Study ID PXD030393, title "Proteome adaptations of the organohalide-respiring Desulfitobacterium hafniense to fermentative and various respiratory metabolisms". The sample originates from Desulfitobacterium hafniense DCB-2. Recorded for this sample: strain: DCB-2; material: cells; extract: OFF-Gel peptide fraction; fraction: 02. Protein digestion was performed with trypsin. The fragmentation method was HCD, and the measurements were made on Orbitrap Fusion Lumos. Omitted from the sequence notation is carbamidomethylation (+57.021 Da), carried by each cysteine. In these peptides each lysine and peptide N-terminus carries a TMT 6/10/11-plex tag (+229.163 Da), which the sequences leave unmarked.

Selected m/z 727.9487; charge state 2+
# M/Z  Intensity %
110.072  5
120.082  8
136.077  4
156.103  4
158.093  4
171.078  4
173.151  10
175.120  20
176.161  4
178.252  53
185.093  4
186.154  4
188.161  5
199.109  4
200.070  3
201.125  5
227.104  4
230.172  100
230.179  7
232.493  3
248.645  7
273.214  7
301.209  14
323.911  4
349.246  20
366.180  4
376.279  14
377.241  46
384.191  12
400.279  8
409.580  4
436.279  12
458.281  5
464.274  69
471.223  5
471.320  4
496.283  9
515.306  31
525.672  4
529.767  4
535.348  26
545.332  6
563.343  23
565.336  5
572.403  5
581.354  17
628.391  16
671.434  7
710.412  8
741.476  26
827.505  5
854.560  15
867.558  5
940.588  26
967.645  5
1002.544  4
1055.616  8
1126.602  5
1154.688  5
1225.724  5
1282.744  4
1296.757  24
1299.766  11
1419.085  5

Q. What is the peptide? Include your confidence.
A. AVDILLLSPER (confidence 99%)

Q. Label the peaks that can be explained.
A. 158.093 = y1-NH3, 175.120 = y1, 230.172 = cleaved tag, 273.214 = a1, 301.209 = b1, 384.191 = y3-NH3, 400.279 = b2, 471.223 = y4-NH3, 515.306 = b3, 628.391 = b4, 741.476 = b5, 827.505 = y7, 854.560 = b6, 940.588 = y8, 967.645 = b7, 1055.616 = y9, 1154.688 = y10

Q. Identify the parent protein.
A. DNA 3'-5' helicase (Dhaf_0673, B8FVV2), residues 111 to 121.

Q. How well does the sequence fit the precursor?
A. The error is +8.3 ppm relative to the theoretical m/z of 727.9426.